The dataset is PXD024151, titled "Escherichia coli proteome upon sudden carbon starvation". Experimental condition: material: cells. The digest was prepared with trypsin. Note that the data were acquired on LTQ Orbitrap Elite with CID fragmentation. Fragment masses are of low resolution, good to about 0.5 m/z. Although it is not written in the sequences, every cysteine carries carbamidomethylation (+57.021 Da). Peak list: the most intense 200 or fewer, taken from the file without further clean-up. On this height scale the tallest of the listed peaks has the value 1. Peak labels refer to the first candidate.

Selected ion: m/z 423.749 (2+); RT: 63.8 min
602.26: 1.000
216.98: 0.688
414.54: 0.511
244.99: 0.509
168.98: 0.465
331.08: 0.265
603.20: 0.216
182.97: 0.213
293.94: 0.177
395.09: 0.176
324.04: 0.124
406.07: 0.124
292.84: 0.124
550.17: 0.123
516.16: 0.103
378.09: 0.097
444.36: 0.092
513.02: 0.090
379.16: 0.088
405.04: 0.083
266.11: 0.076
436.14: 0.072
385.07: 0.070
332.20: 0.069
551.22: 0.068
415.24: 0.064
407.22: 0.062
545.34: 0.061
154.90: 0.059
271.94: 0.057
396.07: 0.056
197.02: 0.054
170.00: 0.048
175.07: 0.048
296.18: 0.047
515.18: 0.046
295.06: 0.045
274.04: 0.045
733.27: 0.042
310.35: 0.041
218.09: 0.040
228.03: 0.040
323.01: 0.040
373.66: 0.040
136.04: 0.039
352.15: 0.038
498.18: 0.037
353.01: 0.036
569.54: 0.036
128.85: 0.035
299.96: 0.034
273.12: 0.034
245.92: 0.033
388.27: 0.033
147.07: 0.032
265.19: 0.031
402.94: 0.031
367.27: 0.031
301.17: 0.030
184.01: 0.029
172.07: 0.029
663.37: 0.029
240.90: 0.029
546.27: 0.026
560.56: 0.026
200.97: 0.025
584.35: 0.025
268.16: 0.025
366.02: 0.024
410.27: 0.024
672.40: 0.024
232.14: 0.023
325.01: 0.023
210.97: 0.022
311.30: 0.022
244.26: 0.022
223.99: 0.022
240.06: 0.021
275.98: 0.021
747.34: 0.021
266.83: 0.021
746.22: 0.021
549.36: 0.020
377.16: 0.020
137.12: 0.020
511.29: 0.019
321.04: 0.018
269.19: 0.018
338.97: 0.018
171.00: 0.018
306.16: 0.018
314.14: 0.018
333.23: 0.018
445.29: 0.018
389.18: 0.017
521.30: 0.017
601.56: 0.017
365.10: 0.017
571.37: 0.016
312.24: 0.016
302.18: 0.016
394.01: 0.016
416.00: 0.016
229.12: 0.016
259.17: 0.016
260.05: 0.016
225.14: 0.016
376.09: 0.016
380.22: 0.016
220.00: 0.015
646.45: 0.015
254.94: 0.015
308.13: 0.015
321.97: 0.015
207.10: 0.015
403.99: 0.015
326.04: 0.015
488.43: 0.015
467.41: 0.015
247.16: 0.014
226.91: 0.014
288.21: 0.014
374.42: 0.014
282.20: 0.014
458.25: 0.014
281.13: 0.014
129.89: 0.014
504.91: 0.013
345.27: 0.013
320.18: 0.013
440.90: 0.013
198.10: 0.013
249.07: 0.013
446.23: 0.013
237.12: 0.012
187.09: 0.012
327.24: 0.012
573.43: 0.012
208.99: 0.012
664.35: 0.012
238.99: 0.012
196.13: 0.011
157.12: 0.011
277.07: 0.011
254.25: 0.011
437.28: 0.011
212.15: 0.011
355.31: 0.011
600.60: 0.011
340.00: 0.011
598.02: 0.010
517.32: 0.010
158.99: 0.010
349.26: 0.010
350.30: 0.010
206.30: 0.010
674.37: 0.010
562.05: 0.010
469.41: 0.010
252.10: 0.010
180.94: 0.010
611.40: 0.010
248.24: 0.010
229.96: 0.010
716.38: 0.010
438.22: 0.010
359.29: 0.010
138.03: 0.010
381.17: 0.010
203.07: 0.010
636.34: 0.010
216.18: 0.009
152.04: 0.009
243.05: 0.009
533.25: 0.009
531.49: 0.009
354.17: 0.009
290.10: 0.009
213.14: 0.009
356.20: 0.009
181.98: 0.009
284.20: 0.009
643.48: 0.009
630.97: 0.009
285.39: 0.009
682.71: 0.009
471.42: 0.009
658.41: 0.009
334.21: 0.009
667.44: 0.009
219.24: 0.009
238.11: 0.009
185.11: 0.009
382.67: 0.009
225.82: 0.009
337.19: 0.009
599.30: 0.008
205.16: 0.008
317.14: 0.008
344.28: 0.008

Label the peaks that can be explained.
y1 +R: 175.07
y2 +V: 274.04
y3 +G: 331.08
y4 +L: 444.36
y5 +A: 515.18
y6 +S: 602.26
y7 +M: 733.27
b2 +LM: 244.99
b5 +SAL: 516.16
b4-H2O: 385.07
a2: 216.98
precursor-H2O 2+: 414.54
y4 isotope: 445.29
b5 isotope: 517.32
y6 isotope: 603.20

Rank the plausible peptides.
LMSALGVR
Posterior probability: 0.99

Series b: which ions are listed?
b2 and b5.

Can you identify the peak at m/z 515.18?
Identity of m/z 515.18: y5 - the last 5 residues (ALGVR), charge 1+.